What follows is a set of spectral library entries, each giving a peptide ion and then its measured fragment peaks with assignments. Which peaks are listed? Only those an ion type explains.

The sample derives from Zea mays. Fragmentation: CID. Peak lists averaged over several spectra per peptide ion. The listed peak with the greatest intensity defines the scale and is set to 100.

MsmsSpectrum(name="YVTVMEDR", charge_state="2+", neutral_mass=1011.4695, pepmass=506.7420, mz=np.array([235.139,290.137,346.168,364.186,376.115,402.148,419.184,533.189,534.201,550.218,649.287,750.330,849.404]), relInt=np.array([13,3,3,2,2,3,3,4,2,16,30,100,13]), ion=["a2","y2","b3-H2O","b3","int. MED","y3-NH3","y3","y4-NH3","y4-NH3 isotope","y4","y5","y6","y7"])
Reliability: confident, 99%

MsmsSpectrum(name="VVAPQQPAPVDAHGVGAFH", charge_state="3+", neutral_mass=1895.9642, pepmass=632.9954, mz=np.array([270.180,356.170,398.185,431.199,505.255,543.264,543.596,553.762,566.941,587.289,589.273,589.784,623.336,637.806,692.844,693.330,701.831,702.342,724.351,795.377,814.389,849.917,850.408,899.484,1106.528,1107.535,1274.620]), relInt=np.array([17,17,18,16,12,77,91,39,36,24,17,23,25,100,23,32,13,13,17,21,45,8,16,10,13,14,16]), ion=["b3","y3-H2O","y8++","y4","y10++","y16+++","y16+++ isotope","y11++","y17+++","y6","y12++","y12++ isotope","b6","y13++","y14-H2O++","y14-NH3++","y14++","y14++ isotope","y7","y8","y16++","y17++","y17++ isotope","y18++","y11","y11 isotope","y13"])
Reliability: confident, 99%

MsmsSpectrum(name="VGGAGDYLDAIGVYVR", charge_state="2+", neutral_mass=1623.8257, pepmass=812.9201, mz=np.array([214.113,257.154,274.181,285.150,301.109,437.243,439.186,457.198,536.310,592.264,593.332,602.247,620.256,705.345,706.414,715.332,733.341,734.864,735.360,763.374,763.875,777.450,803.900,830.353,848.368,892.477,919.404,1005.559,1032.486,1089.502,1168.619,1188.580,1283.650,1340.666]), relInt=np.array([9,8,7,7,10,46,17,30,12,17,100,13,24,13,42,8,32,16,17,18,20,46,19,7,23,93,16,57,20,7,23,7,10,16]), ion=["b3","y2-NH3","y2","b4","int. GAGD","y3","b6-H2O","b6","y4","a7","y5","b7-H2O","b7","a8","y6","b8-H2O","b8","y14++","y14++ isotope","y15++","y15++ isotope","y7","prec-H2O++","b9-H2O","b9","y8","b10","y9","b11","b12","y10","b13","y11","y12"])
Reliability: confident, 99%

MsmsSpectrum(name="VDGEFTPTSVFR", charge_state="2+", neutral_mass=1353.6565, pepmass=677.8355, mz=np.array([272.113,302.092,322.181,373.167,401.163,520.230,548.222,609.329,619.284,631.261,668.816,669.326,688.367,706.377,789.416,807.422,954.493,1123.547,1140.550,1255.562]), relInt=np.array([3,6,5,11,6,3,12,4,8,13,5,7,4,100,7,72,39,3,13,11]), ion=["b3","int. DGE","y2","a4","b4","a5","b5","y5","y11-H2O++","b6-H2O","prec-H2O++","prec-NH3++","y6-H2O","y6","y7-H2O","y7","y8","y10-NH3","y10","y11"])
Reliability: confident, 99%

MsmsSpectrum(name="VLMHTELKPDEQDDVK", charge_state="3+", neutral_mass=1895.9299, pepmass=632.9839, mz=np.array([246.174,361.205,473.205,473.699,518.579,562.258,562.598,582.303,599.958,700.229,708.833,711.335,733.328,777.364,777.865,806.406,824.420,826.375,842.885,848.349,890.413,899.425,945.399,952.510]), relInt=np.array([21,22,24,27,22,27,34,14,12,16,49,29,18,55,68,13,34,100,74,17,46,19,47,28]), ion=["y2","y3","y8++","y8++ isotope","y13+++","y14+++","y14+++ isotope","b5","y15+++","int. PDEQDD","y12++","b6","y6","y13++","y13++ isotope","b7-H2O","b7","b14++","y14++","y7","y15-H2O++","y15++","y8","b8"])
Reliability: confident, 99%